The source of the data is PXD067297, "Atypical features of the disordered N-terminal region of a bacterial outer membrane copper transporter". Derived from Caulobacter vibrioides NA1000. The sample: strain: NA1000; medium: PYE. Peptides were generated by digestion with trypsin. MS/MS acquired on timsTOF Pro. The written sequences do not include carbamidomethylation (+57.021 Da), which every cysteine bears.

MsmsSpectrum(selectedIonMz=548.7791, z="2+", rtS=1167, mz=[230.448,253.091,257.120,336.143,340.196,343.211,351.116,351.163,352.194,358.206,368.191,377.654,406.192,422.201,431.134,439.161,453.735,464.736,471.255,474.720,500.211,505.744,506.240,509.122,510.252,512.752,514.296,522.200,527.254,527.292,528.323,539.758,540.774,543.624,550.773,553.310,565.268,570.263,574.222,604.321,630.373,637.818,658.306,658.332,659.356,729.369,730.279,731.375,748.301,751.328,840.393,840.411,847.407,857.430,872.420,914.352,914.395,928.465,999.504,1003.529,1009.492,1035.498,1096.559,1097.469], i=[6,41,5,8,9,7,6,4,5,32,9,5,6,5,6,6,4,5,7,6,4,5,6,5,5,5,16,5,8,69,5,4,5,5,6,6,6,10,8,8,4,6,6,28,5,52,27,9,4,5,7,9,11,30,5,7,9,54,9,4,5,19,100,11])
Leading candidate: PAAQAMPSAPR, near certain, 99%
Mods: none
Calculated monoisotopic mass: 1095.5495 Da
Error: -5.3 ppm
Explained intensity: 49%
Bond coverage: 7 of 10
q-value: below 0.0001
Source protein: Cell cycle regulatory protein GcrA (gcrA, A0A0H3C9J4)
Protein positions: 67-77
Protein's organism: Caulobacter vibrioides
Neutral mass: 1095.544 Da
Matched peaks: 1096.559 is p; 527.292 is y5; 928.465 is y9; 729.369 is y7; 857.430 is y8; 658.332 is y6; 570.263 is b6; 368.191 is b4; 999.504 is y10; 340.196 is a4; 343.211 is y3; 422.201 is b5-NH3; 464.736 is y9²⁺; 351.163 is b4-NH3